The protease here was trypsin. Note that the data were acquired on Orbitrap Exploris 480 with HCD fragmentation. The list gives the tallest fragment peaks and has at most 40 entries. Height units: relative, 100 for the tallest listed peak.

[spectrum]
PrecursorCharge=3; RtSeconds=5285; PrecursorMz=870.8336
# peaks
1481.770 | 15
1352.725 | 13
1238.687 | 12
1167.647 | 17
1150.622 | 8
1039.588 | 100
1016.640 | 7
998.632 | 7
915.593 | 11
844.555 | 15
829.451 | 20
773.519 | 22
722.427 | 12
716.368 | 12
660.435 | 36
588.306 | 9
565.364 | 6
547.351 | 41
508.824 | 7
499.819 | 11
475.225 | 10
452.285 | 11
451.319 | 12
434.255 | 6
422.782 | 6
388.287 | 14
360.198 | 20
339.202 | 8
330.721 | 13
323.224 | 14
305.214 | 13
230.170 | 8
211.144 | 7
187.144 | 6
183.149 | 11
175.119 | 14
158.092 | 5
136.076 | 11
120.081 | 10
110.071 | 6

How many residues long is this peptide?
The peptide has 21 residues.

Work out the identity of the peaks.
y1 +R: 175.119
y3 +NA: 360.198
y4 +D: 475.225
y5 +I: 588.306
y6 +Q: 716.368
y7 +L: 829.451
y9 +PI: 1039.588
y10 +Q: 1167.647
y11 +A: 1238.687
y12 +N: 1352.725
y13 +E: 1481.770
b2 +NK[TMTpro]: 547.351
b3 +I: 660.435
b3(2+): 330.721
b4 +I: 773.519
b5 +A: 844.555
b5(2+): 422.782
b6 +A: 915.593
b7 +T: 1016.640
b7(2+): 508.824
b8(2+) +I: 565.364
b11(2+) +ENA: 722.427
y1-NH3: 158.092
y10-NH3: 1150.622
b7-H2O: 998.632
b7-H2O(2+): 499.819
internal PI-CO: 183.149
internal PI: 211.144
internal QPI: 339.202
internal QPIL: 452.285
cleaved tag: 305.214

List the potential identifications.
NK[TMTpro]IIAATIENAQPILQIDNAR (near certain, 98%)

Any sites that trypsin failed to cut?
1 left uncut: after K2.